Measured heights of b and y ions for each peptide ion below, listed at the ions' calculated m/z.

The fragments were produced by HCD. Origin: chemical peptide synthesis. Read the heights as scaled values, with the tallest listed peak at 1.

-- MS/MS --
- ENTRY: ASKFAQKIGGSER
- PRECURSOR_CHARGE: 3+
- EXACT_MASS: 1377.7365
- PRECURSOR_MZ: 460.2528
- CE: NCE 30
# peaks
159.076,"0.055" b(2)
175.119,"0.064" y(1)
224.611,"0.002" y(4)++
287.171,"0.029" b(3)
304.162,"0.009" y(2)
309.664,"0.041" y(6)++
373.711,"0.076" y(7)++
381.219,"0.022" b(7)++
391.194,"0.017" y(3)
434.240,"0.070" b(4)
437.761,"0.069" b(8)++
448.215,"0.100" y(4)
466.272,"0.009" b(9)++
473.259,"0.148" y(9)++
505.237,"1.000" y(5)
546.793,"0.418" y(10)++
602.820,"0.013" b(12)++
610.841,"0.136" y(11)++
618.321,"0.373" y(6)
633.336,"0.074" b(6)
654.357,"0.076" y(12)++
746.416,"0.089" y(7)
761.430,"0.069" b(7)
874.474,"0.021" y(8)
945.511,"0.016" y(9)
1075.589,"0.002" b(11)
1092.580,"0.008" y(10)

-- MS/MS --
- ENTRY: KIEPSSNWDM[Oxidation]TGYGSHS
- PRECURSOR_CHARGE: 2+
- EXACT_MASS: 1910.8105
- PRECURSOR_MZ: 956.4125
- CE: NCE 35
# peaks
242.186,"0.177" b(2)
243.109,"1.000" y(2)
330.141,"0.265" y(3)
371.229,"0.765" b(3)
387.162,"0.539" y(4)
550.226,"0.263" y(5)
555.314,"0.040" b(5)
607.247,"0.638" y(6)
642.346,"0.044" b(6)
708.295,"0.384" y(7)
756.389,"0.050" b(7)
771.302,"0.074" y(14)++
855.330,"0.204" y(8)
942.468,"0.088" b(8)
970.357,"0.178" y(9)
1057.495,"0.120" b(9)
1156.436,"0.101" y(10)
1270.479,"0.050" y(11)

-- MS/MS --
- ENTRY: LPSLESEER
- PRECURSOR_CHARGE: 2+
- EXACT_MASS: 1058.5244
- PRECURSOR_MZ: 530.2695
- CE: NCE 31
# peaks
175.119,"0.091" y(1)
211.144,"0.093" b(2)
298.176,"0.068" b(3)
304.162,"0.056" y(2)
381.685,"0.008" y(6)++
411.260,"0.009" b(4)
433.204,"0.017" y(3)
473.727,"1.000" y(8)++
520.236,"0.118" y(4)
540.303,"0.011" b(5)
649.279,"0.170" y(5)
756.377,"0.014" b(7)
762.363,"0.122" y(6)
849.395,"0.349" y(7)
946.448,"0.138" y(8)

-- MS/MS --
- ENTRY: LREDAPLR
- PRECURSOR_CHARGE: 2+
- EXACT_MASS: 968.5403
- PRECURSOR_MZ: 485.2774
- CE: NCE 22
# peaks
175.119,"0.269" y(1)
270.192,"0.051" b(2)
288.203,"0.015" y(2)
341.680,"0.047" b(6)++
385.256,"0.067" y(3)
398.222,"0.020" b(7)++
399.235,"0.019" b(3)
428.735,"0.020" y(7)++
456.293,"0.970" y(4)
514.262,"1.000" b(4)
571.320,"0.041" y(5)
585.299,"0.085" b(5)
700.362,"0.098" y(6)
795.436,"0.178" b(7)

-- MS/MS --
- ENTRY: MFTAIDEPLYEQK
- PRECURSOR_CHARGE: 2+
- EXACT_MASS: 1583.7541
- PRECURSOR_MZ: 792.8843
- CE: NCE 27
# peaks
147.113,"0.048" y(1)
275.171,"0.087" y(2)
279.116,"0.354" b(2)
380.164,"0.285" b(3)
404.214,"0.121" y(3)
451.201,"0.193" b(4)
564.285,"0.055" b(5)
567.277,"0.157" y(4)
567.787,"0.033" y(9)++
603.306,"0.015" y(10)++
653.830,"0.029" y(11)++
679.312,"0.025" b(6)
680.361,"0.017" y(5)
727.364,"0.021" y(12)++
777.414,"0.604" y(6)
808.355,"0.030" b(7)
906.457,"0.242" y(7)
1021.484,"1.000" y(8)
1134.568,"0.624" y(9)
1205.605,"0.399" y(10)
1306.652,"0.505" y(11)
1453.721,"0.059" y(12)

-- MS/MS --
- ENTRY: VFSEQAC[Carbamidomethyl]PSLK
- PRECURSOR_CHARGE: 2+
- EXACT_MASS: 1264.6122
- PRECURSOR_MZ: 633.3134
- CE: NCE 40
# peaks
147.113,"0.259" y(1)
247.144,"0.270" b(2)
260.197,"0.166" y(2)
334.176,"0.053" b(3)
347.229,"0.109" y(3)
444.282,"1.000" y(4)
463.219,"0.022" b(4)
604.312,"0.241" y(5)
675.349,"0.202" y(6)
803.408,"0.109" y(7)
932.451,"0.061" y(8)
1019.483,"0.195" y(9)
1166.551,"0.018" y(10)

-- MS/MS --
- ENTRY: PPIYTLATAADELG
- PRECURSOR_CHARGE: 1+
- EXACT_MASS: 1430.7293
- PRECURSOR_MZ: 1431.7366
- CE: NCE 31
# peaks
308.197,"0.896" b(3)
471.260,"0.870" b(4)
572.308,"0.869" b(5)
685.392,"0.921" b(6)
756.429,"1.000" b(7)
857.477,"0.372" b(8)
928.514,"0.438" b(9)
1114.578,"0.758" b(11)
1243.620,"0.337" b(12)

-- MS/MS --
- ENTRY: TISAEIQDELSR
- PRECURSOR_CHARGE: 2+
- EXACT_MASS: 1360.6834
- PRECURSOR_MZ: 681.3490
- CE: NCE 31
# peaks
175.119,"0.050" y(1)
215.139,"0.294" b(2)
262.151,"0.051" y(2)
302.171,"0.081" b(3)
373.208,"0.031" b(4)
375.235,"0.049" y(3)
430.727,"0.013" y(7)++
502.251,"0.052" b(5)
504.278,"0.112" y(4)
574.283,"0.009" y(10)++
615.335,"0.005" b(6)
619.305,"0.142" y(5)
747.363,"0.299" y(6)
860.447,"0.317" y(7)
989.490,"0.220" y(8)
1060.527,"0.180" y(9)
1147.559,"1.000" y(10)

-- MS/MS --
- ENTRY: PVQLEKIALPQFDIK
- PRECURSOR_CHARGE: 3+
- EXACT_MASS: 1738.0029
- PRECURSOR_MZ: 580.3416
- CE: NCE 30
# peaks
147.113,"0.128" y(1)
197.128,"0.278" b(2)
260.197,"0.417" y(2)
325.187,"0.253" b(3)
348.208,"0.015" b(6)++
374.205,"0.339" y(6)++
404.750,"0.096" b(7)++
430.747,"0.049" y(7)++
438.271,"0.092" b(4)
440.269,"0.119" b(8)++
496.811,"0.068" b(9)++
522.292,"0.082" y(4)
567.314,"0.199" b(5)
586.856,"0.043" y(10)++
609.366,"0.021" b(11)++
650.351,"0.054" y(5)
651.377,"0.032" y(11)++
695.409,"0.120" b(6)
707.919,"0.063" y(12)++
740.414,"0.057" b(13)++
747.404,"1.000" y(6)
771.948,"0.265" y(13)++
808.493,"0.070" b(7)
821.482,"0.122" y(14)++
860.488,"0.138" y(7)
879.530,"0.156" b(8)
931.525,"0.230" y(8)
992.614,"0.123" b(9)
1044.609,"0.059" y(9)
1172.704,"0.017" y(10)
1301.746,"0.015" y(11)

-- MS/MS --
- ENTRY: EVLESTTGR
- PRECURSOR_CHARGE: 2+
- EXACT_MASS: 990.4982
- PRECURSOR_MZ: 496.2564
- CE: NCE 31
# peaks
175.119,"0.044" y(1)
229.118,"0.405" b(2)
232.140,"0.076" y(2)
333.188,"0.116" y(3)
342.202,"0.085" b(3)
382.201,"0.089" y(7)++
434.236,"0.230" y(4)
471.245,"0.024" b(4)
521.268,"1.000" y(5)
650.310,"0.920" y(6)
763.394,"0.901" y(7)